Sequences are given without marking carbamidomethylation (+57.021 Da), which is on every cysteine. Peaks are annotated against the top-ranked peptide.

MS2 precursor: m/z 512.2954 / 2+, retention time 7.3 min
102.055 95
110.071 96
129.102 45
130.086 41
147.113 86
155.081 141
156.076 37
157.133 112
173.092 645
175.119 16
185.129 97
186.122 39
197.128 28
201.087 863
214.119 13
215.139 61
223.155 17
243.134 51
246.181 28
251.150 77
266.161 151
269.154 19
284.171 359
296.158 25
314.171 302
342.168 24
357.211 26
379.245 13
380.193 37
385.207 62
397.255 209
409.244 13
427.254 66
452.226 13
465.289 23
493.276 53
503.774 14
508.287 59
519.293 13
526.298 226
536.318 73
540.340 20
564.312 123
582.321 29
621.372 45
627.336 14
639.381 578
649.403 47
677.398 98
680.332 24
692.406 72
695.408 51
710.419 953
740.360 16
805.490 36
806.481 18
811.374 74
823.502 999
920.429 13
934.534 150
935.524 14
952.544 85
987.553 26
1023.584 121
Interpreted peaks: 102.055 = E immonium, 110.071 = H immonium, 129.102 = y1-H2O, 130.086 = y1-NH3, 147.113 = y1, 157.133 = int. LA-CO, 173.092 = a2, 185.129 = int. LA, 201.087 = b2, 215.139 = int. EL-CO, 223.155 = int. LH-CO, 243.134 = int. EL, 251.150 = int. LH, 266.161 = y2-H2O, 284.171 = y2, 296.158 = b3-H2O, 314.171 = b3, 357.211 = a4, 379.245 = y3-H2O, 380.193 = int. ELH, 385.207 = b4, 397.255 = y3, 427.254 = int. ELAL, 493.276 = int. LELH, 508.287 = y4-H2O, 526.298 = y4, 621.372 = y5-H2O, 627.336 = b6, 639.381 = y5, 692.406 = y6-H2O, 710.419 = y6, 805.490 = y7-H2O, 806.481 = y7-NH3, 823.502 = y7, 934.534 = y8-H2O, 935.524 = y8-NH3, 952.544 = y8, 1023.584 = precursor
Top hit: AELALELHK (99%)
Mods: none | Chemical formula: C46H78N12O14 | Calculated monoisotopic mass: 1022.5760 Da | Mass error: +0.2 ppm | Explained intensity: 87% | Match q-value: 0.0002

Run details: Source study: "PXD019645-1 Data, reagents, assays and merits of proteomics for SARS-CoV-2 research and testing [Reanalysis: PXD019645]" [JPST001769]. Digest: trypsin. The mass spectrometer was Orbitrap Fusion Lumos.